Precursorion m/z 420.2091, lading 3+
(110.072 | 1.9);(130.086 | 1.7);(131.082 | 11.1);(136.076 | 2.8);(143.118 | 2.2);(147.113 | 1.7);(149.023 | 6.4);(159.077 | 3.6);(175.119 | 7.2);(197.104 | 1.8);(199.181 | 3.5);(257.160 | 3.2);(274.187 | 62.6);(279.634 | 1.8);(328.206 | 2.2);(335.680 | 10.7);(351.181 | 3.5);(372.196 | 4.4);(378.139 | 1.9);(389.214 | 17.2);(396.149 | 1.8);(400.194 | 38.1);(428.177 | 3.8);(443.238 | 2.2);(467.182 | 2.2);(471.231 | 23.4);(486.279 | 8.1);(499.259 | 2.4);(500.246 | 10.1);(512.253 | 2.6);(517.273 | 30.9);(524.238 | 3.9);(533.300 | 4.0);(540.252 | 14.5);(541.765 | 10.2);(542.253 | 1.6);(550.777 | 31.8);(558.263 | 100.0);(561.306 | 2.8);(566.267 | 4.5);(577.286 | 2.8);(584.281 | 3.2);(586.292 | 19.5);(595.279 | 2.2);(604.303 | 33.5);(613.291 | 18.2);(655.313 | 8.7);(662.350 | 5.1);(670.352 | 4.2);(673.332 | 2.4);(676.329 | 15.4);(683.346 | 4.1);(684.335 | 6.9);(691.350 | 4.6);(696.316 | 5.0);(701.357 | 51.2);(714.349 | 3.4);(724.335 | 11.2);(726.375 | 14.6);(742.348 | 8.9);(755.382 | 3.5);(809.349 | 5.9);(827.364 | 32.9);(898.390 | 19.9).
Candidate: SAGRADPSQDVR
Confidence in the match: very high, 99%
Theoretical neutral mass: 1257.6062 Da; Precursor error: -0.6 ppm; Backbone bonds with an ion: 10 of 11; Order taken from the database: G3-R4
Peak assignments: b6 = 558.263, y2 = 274.187, y6 = 701.357, internal GRAD = 400.194, y5 = 604.303, y10^2+ = 550.777, y4 = 517.273, y11^2+ = 586.292, y3 = 389.214, b6-18 = 540.252, b8-18 = 724.335, a2 = 131.082, y10-18^2+ = 541.765, y4-17 = 500.246, b8 = 742.348, b7 = 655.313, y1 = 175.119, y6-17 = 684.335, b4 = 372.196, y6-18 = 683.346, internal DPSQ = 428.177, b2 = 159.077, y6^2+ = 351.181, a8 = 714.349, y2-17 = 257.160, y11-18^2+ = 577.286, y4-18 = 499.259, b5 = 443.238, b6^2+ = 279.634

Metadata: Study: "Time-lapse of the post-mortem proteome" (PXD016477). Species: Mus musculus. Dentaries cleaned, crushed, HCl-demineralised; pellet resuspended in ammonium bicarbonate/DTT/urea, trypsin digested; nano-LC C18 120 min gradient on Q Exactive, DDA top-10, label-free spectral counting. Experimental condition: strain: CBB6F1; material: mandible (dentary); genotype: wild type; treatment: post-mortem at 21 °C; time: 24 h post-mortem. Proteins were proteolysed with trypsin. The instrument in this experiment was Q Exactive.